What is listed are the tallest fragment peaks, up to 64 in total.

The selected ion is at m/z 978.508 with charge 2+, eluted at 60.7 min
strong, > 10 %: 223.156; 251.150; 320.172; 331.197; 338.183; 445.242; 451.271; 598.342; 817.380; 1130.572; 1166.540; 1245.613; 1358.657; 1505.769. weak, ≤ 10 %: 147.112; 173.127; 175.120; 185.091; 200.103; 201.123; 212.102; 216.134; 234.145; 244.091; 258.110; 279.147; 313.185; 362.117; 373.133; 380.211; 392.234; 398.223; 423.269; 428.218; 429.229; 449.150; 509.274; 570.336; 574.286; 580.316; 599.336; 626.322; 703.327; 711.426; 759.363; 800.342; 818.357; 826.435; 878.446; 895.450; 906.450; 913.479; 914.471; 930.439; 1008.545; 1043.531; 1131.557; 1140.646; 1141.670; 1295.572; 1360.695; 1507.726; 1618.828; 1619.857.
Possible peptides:
1. SIHLFIDSLLNEENPSK [secure, 99%]
Share of listed intensity explained: 78%; Bond coverage: 15 of 16; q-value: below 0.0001; From protein: Lipoprotein lipase (LPL, P06858); Location: 271-287; Measured neutral mass: 1955.001 Da; Residues the ladder does not order: S1-I2
Marked peaks:
b3	338.18
b3-H2O	320.17
b4	451.27
y3	331.20
IH internal	251.15
b5	598.34
y13	1505.77
IH-CO internal	223.16
y11	1245.61
y12	1358.66
y4	445.24
y10	1130.57
y7	817.38
y8	930.44
a4	423.27
y3-H2O	313.19
y5	574.29
y14	1618.83
b7	826.44
y1	147.11
y6	703.33
y2	234.15
b10²⁺	570.34
b6	711.43
a2	173.13
y4-NH3	428.22
y9	1043.53
y15²⁺	878.45
b8	913.48
b9-H2O	1008.55
NP internal	212.10
NE internal	244.09
PS internal	185.09
y2-H2O	216.13
NEE internal	373.13
b2	201.12
b8-H2O	895.45
y7-NH3	800.34
b5-H2O	580.32

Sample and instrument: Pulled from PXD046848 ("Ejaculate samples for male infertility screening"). This one is from Homo sapiens. Recorded for this sample: material: whole ejaculate; clinical group: healthy normozoospermic fertile. The proteins were cleaved with trypsin. MS/MS acquired on Q Exactive HF.